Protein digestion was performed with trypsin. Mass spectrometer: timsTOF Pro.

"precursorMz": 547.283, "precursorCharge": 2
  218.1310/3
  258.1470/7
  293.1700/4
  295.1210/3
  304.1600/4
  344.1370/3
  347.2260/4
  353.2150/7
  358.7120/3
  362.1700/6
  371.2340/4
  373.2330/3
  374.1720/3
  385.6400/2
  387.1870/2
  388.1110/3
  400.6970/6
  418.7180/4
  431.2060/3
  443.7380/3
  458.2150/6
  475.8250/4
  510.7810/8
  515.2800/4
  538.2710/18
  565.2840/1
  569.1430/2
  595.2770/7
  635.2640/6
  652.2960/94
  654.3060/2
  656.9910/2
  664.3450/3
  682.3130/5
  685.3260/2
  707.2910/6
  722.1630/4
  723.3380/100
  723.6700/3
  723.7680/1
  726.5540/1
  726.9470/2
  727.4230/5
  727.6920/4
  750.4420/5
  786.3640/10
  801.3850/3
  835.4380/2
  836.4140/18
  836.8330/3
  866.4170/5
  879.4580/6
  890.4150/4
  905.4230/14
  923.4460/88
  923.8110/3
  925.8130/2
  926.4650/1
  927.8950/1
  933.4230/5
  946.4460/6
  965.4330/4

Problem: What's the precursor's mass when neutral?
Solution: The expression (m/z − 1.00728) × 2 evaluates to 1092.551 Da.

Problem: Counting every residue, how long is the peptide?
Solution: 11 residues in total.

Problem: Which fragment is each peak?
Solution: 304.1600 is y2 +ER | 538.2710 is y4 +FS | 595.2770 is y5 +G | 652.2960 is y6 +G | 723.3380 is y7 +A | 362.1700 is y7^2 | 836.4140 is y8 +L | 418.7180 is y8^2 | 923.4460 is y9 +S | 258.1470 is b3 +AVS | 371.2340 is b4 +L | 374.1720 is y3-NH3 | 635.2640 is y6-NH3 | 353.2150 is b4-H2O

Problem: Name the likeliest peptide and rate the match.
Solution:
- AVSLAGGFSER	0.99

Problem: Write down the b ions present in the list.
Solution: b3 and b4.

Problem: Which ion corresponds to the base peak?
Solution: That's y7 at m/z 723.3380, in other words the last 7 residues (AGGFSER), charge 1+.

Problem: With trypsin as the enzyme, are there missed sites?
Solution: No, none.